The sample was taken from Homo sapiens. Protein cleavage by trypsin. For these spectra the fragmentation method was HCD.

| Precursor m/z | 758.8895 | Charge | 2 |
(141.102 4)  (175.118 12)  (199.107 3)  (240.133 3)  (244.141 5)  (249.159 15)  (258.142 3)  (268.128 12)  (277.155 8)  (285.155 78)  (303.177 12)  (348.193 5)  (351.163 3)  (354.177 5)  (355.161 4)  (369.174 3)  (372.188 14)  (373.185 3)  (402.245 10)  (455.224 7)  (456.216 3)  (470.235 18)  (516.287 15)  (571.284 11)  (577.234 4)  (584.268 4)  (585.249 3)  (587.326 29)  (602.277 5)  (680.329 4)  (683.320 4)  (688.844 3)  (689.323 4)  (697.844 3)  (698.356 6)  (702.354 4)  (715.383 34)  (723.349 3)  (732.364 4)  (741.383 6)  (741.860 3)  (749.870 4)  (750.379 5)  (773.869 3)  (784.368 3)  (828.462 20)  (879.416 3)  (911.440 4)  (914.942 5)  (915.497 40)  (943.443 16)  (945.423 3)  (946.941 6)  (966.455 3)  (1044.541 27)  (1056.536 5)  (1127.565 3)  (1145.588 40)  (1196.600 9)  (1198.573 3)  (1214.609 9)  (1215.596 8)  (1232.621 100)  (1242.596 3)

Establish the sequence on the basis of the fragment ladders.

Precursor m/z 758.8895, charge 2+, neutral mass 1515.764 Da.

Series: y; read from: C-terminus; start: water plus a proton (19.018):
y1 175.118: +156.100 = R
y2 303.177: +128.059 = Q
y3 402.245: +99.068 = V
y4 516.287: +114.042 = N
y5 587.326: +71.039 = A
y6 715.383: +128.057 = Q
y7 828.462: +113.079 = L/I
y8 915.497: +87.035 = S
y9 1044.541: +129.044 = E
y10 1145.588: +101.047 = T
y11 1232.621: +87.033 = S
From the last y ion to the whole peptide (MH+): 284.15 = a gap that fits Q + R (order open)

b-ion series, N-terminus onward, starting at 1.007 (a proton):
b2 285.155: +284.148 = a gap that fits Q + R (order open)
b3 372.188: +87.033 = S
b5 602.277: +230.089 = a gap that fits E + T, or M + V (order open)
b(n) 1214.609: +612.332 = a gap (residues unknown)
Between the last b ion and the whole peptide (MH+ - H2O): 284.15 = a gap that fits Q + R (order open)

From these steps alone: <284.148>STESLQANVQR. L = Leu or Ile.

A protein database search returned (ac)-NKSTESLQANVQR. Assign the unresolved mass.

284.148 Da is (ac)-NK, whose residues add up to 284.148.
Whole peptide: calculated 1515.764 Da, measured 1515.764.

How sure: confident, 99%
Fragment assignments:
175.118 y(1)
303.177 y(2)
402.245 y(3)
516.287 y(4)
587.326 y(5)
715.383 y(6)
828.462 y(7)
915.497 y(8)
1044.541 y(9)
1145.588 y(10)
1232.621 y(11)
285.155 b(2)
372.188 b(3)
602.277 b(5)
1214.609 b(11)
698.356 y(6)-NH3
1215.596 y(11)-NH3
268.128 b(2)-NH3
354.177 b(3)-H2O
355.161 b(3)-NH3
455.224 b(4)-H2O
584.268 b(5)-H2O
585.249 b(5)-NH3
1196.600 b(11)-H2O
750.379 precursor-NH3²⁺